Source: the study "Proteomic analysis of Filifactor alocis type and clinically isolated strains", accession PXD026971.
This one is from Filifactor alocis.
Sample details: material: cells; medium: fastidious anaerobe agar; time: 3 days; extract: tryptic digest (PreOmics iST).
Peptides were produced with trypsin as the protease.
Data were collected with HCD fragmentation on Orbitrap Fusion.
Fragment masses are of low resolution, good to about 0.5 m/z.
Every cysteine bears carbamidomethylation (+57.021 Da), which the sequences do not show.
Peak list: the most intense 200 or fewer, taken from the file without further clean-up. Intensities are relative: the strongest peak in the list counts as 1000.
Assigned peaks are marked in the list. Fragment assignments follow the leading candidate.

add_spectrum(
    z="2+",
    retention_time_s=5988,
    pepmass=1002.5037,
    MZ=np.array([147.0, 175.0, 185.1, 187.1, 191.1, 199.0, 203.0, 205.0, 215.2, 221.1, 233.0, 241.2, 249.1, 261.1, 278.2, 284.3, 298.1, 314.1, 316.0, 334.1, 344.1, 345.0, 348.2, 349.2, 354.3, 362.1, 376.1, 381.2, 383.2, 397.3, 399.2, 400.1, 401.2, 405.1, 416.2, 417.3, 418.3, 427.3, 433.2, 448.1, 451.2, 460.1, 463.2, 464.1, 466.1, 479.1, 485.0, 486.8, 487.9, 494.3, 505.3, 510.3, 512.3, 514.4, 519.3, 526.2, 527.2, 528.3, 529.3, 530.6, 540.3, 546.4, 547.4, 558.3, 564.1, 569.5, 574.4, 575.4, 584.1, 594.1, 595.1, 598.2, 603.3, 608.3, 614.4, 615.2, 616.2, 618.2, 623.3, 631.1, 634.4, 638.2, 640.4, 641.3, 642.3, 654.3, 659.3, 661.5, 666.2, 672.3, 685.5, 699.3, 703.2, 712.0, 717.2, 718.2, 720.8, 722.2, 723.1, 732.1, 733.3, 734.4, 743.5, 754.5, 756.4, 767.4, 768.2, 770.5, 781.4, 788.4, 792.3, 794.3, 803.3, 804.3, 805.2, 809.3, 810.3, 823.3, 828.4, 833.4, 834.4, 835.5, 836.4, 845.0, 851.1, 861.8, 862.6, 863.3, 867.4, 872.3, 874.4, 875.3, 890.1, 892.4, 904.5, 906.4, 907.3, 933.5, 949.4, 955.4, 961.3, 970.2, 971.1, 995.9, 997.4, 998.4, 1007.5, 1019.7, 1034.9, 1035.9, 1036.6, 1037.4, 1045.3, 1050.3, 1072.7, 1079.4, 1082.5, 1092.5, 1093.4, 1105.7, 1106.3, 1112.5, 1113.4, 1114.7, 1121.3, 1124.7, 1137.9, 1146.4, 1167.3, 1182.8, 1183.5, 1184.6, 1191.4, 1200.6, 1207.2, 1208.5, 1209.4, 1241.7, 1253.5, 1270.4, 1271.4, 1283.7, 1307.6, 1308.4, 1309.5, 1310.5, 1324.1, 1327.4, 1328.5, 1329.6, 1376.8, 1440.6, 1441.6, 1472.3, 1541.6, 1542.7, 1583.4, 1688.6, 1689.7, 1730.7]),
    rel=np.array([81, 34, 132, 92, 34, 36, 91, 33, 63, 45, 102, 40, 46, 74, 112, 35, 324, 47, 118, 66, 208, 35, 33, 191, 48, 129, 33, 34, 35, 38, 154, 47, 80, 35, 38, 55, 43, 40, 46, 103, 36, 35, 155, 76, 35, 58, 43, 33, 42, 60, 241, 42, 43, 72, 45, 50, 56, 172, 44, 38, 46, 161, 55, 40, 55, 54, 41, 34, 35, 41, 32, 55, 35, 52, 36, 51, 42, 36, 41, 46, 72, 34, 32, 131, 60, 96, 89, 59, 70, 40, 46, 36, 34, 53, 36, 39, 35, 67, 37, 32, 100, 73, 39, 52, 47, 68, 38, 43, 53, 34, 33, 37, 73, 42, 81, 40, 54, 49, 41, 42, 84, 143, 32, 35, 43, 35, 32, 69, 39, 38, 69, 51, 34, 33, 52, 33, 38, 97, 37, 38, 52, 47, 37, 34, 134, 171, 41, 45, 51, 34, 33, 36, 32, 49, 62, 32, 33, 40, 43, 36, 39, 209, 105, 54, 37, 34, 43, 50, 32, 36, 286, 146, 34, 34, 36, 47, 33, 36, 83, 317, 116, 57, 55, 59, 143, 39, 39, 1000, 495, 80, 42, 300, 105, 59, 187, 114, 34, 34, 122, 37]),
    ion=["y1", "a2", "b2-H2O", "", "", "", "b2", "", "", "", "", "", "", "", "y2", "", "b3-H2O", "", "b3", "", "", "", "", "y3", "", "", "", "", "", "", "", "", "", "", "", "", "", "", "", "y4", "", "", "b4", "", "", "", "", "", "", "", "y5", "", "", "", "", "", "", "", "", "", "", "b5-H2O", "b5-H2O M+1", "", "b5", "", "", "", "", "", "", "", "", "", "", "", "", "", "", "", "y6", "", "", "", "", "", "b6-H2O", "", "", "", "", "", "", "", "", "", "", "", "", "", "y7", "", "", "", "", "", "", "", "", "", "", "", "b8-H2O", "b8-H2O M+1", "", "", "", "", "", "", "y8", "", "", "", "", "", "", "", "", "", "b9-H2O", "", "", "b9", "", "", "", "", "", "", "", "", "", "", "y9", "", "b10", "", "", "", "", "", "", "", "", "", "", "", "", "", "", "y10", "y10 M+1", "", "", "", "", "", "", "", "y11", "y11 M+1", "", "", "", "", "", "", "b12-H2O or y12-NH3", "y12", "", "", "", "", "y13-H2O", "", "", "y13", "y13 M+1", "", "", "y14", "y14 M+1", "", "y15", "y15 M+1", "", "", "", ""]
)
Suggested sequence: TTIFTLGSADYTVEGVAMK, 99%
Theoretical neutral mass: 2002.9921 Da; Explained intensity: 42%; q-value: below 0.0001; Protein match: Copper amine oxidase domain protein (HMPREF0389_01225, D6GSY8); Protein's organism: Filifactor alocis; Precursor neutral mass: 2002.993 Da